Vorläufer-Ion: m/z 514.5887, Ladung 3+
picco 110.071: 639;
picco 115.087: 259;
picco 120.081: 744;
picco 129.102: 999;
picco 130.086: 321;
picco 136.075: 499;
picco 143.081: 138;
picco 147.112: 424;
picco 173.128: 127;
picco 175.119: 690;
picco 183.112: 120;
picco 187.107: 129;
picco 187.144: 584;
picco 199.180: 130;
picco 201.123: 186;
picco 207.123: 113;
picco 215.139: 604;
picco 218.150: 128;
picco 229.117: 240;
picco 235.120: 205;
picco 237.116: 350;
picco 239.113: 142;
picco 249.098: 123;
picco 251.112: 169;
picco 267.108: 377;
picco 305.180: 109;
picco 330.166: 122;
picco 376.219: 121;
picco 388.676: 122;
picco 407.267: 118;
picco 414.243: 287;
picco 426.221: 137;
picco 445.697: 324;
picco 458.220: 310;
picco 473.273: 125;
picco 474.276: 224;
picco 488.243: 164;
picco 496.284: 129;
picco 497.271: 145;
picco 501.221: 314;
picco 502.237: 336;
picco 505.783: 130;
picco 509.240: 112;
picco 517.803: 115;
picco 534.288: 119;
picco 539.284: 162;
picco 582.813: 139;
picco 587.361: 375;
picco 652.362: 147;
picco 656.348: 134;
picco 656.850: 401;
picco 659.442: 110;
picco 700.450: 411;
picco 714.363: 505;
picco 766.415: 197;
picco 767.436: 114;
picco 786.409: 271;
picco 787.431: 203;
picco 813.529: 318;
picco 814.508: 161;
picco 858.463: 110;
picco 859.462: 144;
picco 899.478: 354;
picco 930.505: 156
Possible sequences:
1. HEPHFQNLYASAK, very strong
Calculated mass: 1540.7423 Da | Precursor error: +1.3 ppm | Cleavages seen: 9 of 12 | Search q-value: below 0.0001 | Order not fixed by the main ion series: H1-E2, P3-H4, F5-Q6
Matched peaks:
147.112 y1
218.150 y2
305.180 y3
376.219 y4
539.284 y5
652.362 y6
766.415 y7
267.108 b2
501.221 b4
251.112 b4 2+
388.676 b6 2+
445.697 b7 2+
502.237 b8 2+
129.102 y1-H2O
130.086 y1-NH3
201.123 y2-NH3
249.098 b2-H2O
239.113 a2
110.071 immonium H
120.081 immonium F
136.075 immonium Y

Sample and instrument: Taxonomy: Maribacter sp. MAR_2009_72. The sample: strain: MAR_2009_72 (DSM 29384); material: cells; medium: HaHa_100V with 0.3 g/L casamino acids; treatment: galactose; dose: 2 g/L; time: harvest at OD600 0.25. Proteins were subjected to digestion with trypsin. The mass spectrometer used was Q Exactive HF, with HCD as the fragmentation method.